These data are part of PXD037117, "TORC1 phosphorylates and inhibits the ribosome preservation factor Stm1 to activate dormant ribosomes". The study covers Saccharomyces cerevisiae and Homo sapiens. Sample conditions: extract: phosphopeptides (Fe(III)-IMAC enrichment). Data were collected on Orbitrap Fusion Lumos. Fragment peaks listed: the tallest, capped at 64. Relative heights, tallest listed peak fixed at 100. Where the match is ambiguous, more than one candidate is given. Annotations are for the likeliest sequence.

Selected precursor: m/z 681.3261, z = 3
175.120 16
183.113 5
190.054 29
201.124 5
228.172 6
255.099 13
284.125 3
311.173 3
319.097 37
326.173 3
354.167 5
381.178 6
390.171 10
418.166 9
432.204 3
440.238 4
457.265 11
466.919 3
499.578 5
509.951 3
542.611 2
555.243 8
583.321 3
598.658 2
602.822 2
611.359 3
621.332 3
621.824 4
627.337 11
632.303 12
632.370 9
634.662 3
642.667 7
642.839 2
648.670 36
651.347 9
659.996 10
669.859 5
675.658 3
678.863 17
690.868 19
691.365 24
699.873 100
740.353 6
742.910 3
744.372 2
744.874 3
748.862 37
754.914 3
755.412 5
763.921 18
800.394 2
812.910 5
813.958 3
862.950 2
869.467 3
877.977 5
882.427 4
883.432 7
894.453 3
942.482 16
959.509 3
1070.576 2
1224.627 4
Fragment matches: 699.873 = y13-H3PO4²⁺, 748.862 = y13²⁺, 319.097 = b2, 648.670 = prec-H3PO4³⁺, 190.054 = b1, 763.921 = y14-H3PO4²⁺, 175.120 = y1, 255.099 = b2-CH4SO, 457.265 = y4-H3PO4, 390.171 = a3, 659.996 = prec-CH4SO³⁺, 651.347 = y12-H3PO4²⁺, 418.166 = b3, 555.243 = y4, 228.172 = internal VK, 812.910 = y14²⁺, 877.977 = y16-H3PO4²⁺, 354.167 = b3-CH4SO, 744.874 = b13²⁺ iso1, 675.658 = prec-NH3³⁺, 602.822 = y11-H3PO4²⁺, 744.372 = b13²⁺
Possible sequences:
#1 (ac)-M(ox)EVKPPPGRPQPDS(ph)GRR, 0.99
Mods: acetylation on the N-terminus, oxidation on M1 and phosphorylation on S14
Chemical formula: C82H137N28O29PS
Monoisotopic mass: 2040.9565 Da
Explained intensity: 61%
Neutral mass: 2040.956 Da
Stretches of unproven order: P5-D13, S14-R16